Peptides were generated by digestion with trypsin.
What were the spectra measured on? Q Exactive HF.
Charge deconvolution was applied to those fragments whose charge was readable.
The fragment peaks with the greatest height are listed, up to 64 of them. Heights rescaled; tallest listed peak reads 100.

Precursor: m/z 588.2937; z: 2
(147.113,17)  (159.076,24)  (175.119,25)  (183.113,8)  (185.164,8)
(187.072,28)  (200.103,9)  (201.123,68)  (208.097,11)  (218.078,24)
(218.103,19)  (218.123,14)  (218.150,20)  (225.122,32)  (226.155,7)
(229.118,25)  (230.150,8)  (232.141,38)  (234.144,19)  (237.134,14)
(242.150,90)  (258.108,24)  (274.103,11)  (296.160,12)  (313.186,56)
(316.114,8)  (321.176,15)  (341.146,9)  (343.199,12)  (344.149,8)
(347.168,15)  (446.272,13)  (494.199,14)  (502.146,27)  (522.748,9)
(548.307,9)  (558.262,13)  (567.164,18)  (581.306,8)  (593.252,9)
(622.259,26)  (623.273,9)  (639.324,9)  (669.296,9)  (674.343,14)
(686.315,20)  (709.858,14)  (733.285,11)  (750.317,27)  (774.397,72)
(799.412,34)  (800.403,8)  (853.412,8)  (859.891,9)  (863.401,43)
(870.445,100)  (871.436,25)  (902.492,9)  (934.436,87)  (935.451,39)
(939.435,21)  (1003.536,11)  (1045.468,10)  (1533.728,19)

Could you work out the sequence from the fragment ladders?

Precursor record: m/z 588.2937 | charge 2+ | neutral mass 1174.573 Da.

y series, C-terminal residue first, counted from water plus a proton (19.018):
y1 175.119: +156.101 = R
y2 232.141: +57.022 = G
y3 347.168: +115.027 = D
y4 494.199: +147.031 = M(+15.99)
y5 622.259: +128.060 = Q
y6 750.317: +128.058 = Q
y7 863.401: +113.084 = L/I
y8 934.436: +71.035 = A
From the final y ion to the full peptide (MH+): 241.14 = possibly L/I + Q

Series: b; read from: N-terminus; start: a proton (1.007):
b2 242.150: +241.143 = possibly L/I + Q
b3 313.186: +71.036 = A

The steps fix <gap 241.143>ALQQM[Oxidation]DGR, where a mass stands for residues that they leave open. L stands for leucine or isoleucine, which have the same mass.

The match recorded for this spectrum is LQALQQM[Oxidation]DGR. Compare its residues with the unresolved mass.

LQ accounts for the 241.143 gap (calc. 241.143).
Peptide mass: 1174.576 Da (calculated).

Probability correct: 99%
Annotation: 175.119 [y1], 225.122 [b2-NH3], 232.141 [y2], 242.150 [b2], 296.160 [b3-NH3], 313.186 [b3], 347.168 [y3], 494.199 [y4], 522.748 [y9-H2O++], 558.262 [y5-CH4SO], 622.259 [y5], 686.315 [y6-CH4SO], 733.285 [y6-NH3], 750.317 [y6], 863.401 [y7], 870.445 [y8-CH4SO], 934.436 [y8], 1045.468 [y9-NH3]